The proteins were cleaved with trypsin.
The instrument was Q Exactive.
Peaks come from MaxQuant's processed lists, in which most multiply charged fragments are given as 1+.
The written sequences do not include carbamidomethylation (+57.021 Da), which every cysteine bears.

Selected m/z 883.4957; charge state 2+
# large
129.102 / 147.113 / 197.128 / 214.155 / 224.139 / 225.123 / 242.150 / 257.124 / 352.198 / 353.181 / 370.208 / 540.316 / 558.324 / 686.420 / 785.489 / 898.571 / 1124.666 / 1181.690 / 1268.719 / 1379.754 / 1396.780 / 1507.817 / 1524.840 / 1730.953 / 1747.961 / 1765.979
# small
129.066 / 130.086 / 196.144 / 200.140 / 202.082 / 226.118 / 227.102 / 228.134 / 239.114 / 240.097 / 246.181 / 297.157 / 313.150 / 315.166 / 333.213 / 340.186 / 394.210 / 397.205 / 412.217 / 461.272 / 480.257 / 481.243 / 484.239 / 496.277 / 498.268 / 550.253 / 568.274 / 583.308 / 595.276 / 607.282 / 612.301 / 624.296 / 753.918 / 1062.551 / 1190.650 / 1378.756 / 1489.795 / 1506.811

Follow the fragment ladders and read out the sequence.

The precursor ion (m/z 883.4957, charge 2+) has a neutral mass of 1764.977 Da.

The y ions, taken from the C-terminus, build up from water plus a proton (19.018):
y1 147.113: +128.095 = K
y2 246.181: +99.068 = V
y3 333.213: +87.032 = S
y 461.272: +128.059 = maybe Q, or A + G; order not shown
y 558.324: +97.052 = P
y 686.420: +128.096 = K
y 785.489: +99.069 = V
y 898.571: +113.082 = L/I
y 1124.666: +226.095 = maybe E + P; order not shown
y 1181.690: +57.024 = G
y 1268.719: +87.029 = S
y 1396.780: +128.061 = Q
y 1524.840: +128.060 = Q
From: last y ion; to: whole peptide (MH+); difference: 241.14 = maybe L/I + Q; order not shown

Beginning at a proton (1.007), read the b ions from the N-terminus:
b2 242.150: +241.143 = maybe L/I + Q; order not shown
b3 370.208: +128.058 = Q
b4 498.268: +128.060 = Q

So far the sequence reads [gap 241.143]QQSG[gap 226.095]LVKP[gap 128.059]SVK, with masses in place of the unread parts. Read L as L or I.

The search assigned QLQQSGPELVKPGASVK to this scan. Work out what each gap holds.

241.143 = QL (calculated 241.143)
226.095 = PE (calculated 226.095)
128.059 = GA (calculated 128.059)
Its calculated mass is 1764.973 Da, and the precursor gives 1764.977.

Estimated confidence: 99%
Fragment annotation: GA internal 129.066 | y1-H2O 129.102 | y1-NH3 130.086 | y1 147.113 | a2 214.155 | b2-H2O 224.139 | b2-NH3 225.123 | PGA internal 226.118 | PE internal 227.102 | b2 242.150 | y2 246.181 | QQ internal 257.124 | PGAS internal 313.150 | GASV internal 315.166 | y3 333.213 | PEL internal 340.186 | b3-H2O 352.198 | b3-NH3 353.181 | b3 370.208 | GPEL internal 397.205 | PGASV internal 412.217 | y5 461.272 | b4-H2O 480.257 | b4-NH3 481.243 | b4 498.268 | y6-H2O 540.316 | y6 558.324 | b5-NH3 568.274 | y7 686.420 | y15-H2O++ 753.918 | y8 785.489 | y9 898.571 | b10-H2O 1062.551 | y11 1124.666 | y12 1181.690 | b11-H2O 1190.650 | y13 1268.719 | y14-NH3 1379.754 | y14 1396.780 | y15-NH3 1507.817 | y15 1524.840 | prec 1765.979